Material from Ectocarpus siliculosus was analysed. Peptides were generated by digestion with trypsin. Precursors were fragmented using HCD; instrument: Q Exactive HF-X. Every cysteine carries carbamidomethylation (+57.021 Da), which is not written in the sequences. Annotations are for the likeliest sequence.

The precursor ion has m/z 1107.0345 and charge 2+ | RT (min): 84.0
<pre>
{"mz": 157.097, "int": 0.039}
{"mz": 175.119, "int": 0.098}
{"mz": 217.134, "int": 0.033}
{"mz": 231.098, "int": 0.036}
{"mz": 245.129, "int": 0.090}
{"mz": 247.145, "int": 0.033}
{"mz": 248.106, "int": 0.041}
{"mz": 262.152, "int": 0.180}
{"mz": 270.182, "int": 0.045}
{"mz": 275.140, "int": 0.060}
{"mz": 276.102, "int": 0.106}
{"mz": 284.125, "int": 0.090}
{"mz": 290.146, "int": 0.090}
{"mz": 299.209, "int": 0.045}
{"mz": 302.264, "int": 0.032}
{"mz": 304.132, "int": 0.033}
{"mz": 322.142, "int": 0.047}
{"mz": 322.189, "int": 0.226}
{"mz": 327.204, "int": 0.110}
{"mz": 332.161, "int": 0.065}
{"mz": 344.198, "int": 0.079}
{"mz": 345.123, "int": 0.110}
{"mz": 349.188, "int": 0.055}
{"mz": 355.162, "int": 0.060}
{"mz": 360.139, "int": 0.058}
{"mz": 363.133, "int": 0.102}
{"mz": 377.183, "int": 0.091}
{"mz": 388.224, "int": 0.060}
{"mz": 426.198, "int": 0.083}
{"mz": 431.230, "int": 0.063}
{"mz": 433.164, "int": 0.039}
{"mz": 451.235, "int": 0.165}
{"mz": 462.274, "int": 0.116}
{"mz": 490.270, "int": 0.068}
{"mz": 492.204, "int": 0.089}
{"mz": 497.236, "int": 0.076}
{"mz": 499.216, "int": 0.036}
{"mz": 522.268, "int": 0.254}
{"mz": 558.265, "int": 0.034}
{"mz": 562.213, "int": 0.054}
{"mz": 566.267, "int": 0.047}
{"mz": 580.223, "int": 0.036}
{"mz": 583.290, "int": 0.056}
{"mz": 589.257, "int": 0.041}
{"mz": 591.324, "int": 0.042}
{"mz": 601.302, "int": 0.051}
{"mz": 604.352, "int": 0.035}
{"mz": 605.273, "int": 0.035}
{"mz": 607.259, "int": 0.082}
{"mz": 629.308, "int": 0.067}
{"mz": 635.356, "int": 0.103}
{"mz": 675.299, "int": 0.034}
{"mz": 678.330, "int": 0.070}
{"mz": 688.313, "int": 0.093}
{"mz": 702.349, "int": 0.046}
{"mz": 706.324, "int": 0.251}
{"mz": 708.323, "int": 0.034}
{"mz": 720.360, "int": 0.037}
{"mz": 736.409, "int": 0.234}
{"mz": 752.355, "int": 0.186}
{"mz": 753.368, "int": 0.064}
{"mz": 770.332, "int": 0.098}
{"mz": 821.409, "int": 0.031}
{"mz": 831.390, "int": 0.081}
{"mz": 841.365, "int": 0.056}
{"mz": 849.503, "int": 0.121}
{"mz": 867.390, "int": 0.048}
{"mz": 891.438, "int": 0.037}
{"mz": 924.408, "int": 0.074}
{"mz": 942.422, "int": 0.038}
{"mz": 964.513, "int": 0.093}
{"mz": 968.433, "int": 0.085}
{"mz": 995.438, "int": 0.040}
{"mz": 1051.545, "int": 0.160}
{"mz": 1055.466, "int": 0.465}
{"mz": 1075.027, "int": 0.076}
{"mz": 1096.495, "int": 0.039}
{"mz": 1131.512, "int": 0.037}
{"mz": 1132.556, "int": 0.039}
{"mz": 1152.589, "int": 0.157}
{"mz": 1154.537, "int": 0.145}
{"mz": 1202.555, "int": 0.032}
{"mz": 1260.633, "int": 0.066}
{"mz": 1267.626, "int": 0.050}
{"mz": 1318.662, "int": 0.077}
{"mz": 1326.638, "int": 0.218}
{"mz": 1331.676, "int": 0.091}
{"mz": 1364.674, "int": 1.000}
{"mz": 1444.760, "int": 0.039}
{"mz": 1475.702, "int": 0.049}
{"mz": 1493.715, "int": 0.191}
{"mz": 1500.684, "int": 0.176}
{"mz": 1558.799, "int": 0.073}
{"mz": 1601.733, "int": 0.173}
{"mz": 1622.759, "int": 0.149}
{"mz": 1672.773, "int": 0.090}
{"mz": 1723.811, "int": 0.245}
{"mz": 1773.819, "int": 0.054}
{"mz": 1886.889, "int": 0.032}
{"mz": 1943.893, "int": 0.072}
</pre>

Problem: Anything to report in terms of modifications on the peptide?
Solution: Yes. Present: formylation on S17.

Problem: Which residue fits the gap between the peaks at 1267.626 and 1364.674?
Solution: A difference of 97.048 is observed; it matches proline (P), residue mass 97.053.

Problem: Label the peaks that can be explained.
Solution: y1 +R at 175.119, y2 +S at 262.152, y3 +D at 377.183, y4 +S[+27.9949] at 492.204, y6 +FI at 752.355, y7 +D at 867.390, y8 +T at 968.433, y9 +S at 1055.466, y10 +V at 1154.537, y11 +L at 1267.626, y12 +P at 1364.674, y13 +E at 1493.715, y14 +E at 1622.759, y15 +T at 1723.811, y16 +Y at 1886.889, y17 +G at 1943.893, b2 +GV at 157.097, b3 +I at 270.182, b4 +G at 327.204, b5 +Y at 490.270, b7 +TE at 720.360, y2-NH3 at 245.129, y13-H2O at 1475.702, b7-H2O at 702.349, b8-H2O at 831.390, a4 at 299.209, a5 at 462.274, GYT-H2O internal at 304.132, GYT internal at 322.142, TEE internal at 360.139

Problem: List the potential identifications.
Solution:
#1 GVIGYTEEPLVSTDFIS[+27.9949]DSR | probable, 90%

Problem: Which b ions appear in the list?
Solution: b2, b3, b4, b5 and b7.